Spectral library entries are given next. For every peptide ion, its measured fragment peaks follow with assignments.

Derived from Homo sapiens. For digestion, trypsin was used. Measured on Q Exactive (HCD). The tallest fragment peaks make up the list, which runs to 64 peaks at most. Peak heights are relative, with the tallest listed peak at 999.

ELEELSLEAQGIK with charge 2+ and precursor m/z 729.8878
102.055 [554] = a1,
120.081 [999],
127.087 [262],
129.066 [127],
129.102 [262] = y1-18,
130.087 [231] = y1-17,
136.076 [567],
143.081 [155],
147.113 [372] = y1,
155.082 [404],
169.133 [294],
171.076 [473],
173.092 [283],
173.129 [135],
175.118 [112],
189.086 [245],
193.097 [487],
197.128 [634],
200.103 [61],
201.123 [192],
215.139 [980] = a2,
219.026 [119],
225.123 [420] = b2-18,
226.119 [125],
226.154 [68],
237.036 [68],
241.082 [431],
243.134 [384] = b2,
254.149 [170],
259.092 [460],
265.032 [208],
286.103 [253],
294.181 [174],
311.137 [99],
317.219 [290] = y3,
329.181 [70],
330.166 [71] = internal ELS,
354.166 [237] = b3-18,
372.175 [238] = b3,
445.275 [131] = y4,
457.244 [116],
465.198 [71],
483.209 [119] = b4-18,
516.313 [346] = y5,
544.282 [251],
568.270 [68],
594.294 [280],
645.359 [280] = y6,
670.373 [153],
671.366 [60],
672.339 [124],
722.769 [63],
723.281 [64],
748.373 [151],
758.434 [149] = y7,
759.451 [60],
845.474 [521] = y8,
849.406 [176],
866.400 [112],
930.394 [66],
958.550 [134] = y9,
977.483 [108],
1087.579 [60] = y10,
1090.526 [380]
Match confidence: 99%

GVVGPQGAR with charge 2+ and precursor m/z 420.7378
70.066 [166] = immonium P,
72.081 [999] = immonium V,
101.071 [84] = immonium Q,
115.087 [45],
127.086 [62] = internal GP-28,
129.102 [720] = a2,
155.081 [50] = internal GP,
157.097 [404] = b2,
171.149 [13],
175.119 [118] = y1,
186.125 [12],
198.124 [15] = internal PQ-28,
211.144 [63],
214.118 [36],
226.119 [61] = internal PQ,
238.156 [12] = b3-18,
256.135 [53] = y5-17^2+,
256.165 [40] = b3,
264.648 [387] = y5^2+,
283.139 [28] = internal GPQ,
284.645 [13] = y6-17^2+,
293.158 [108] = y6^2+,
303.177 [180] = y3,
313.187 [12] = b4,
354.177 [16] = internal PQGA,
414.207 [62] = y4-17,
431.236 [111] = y4,
528.288 [251] = y5,
568.282 [44] = y6-17,
585.309 [557] = y6,
684.378 [187] = y7
Match confidence: 99%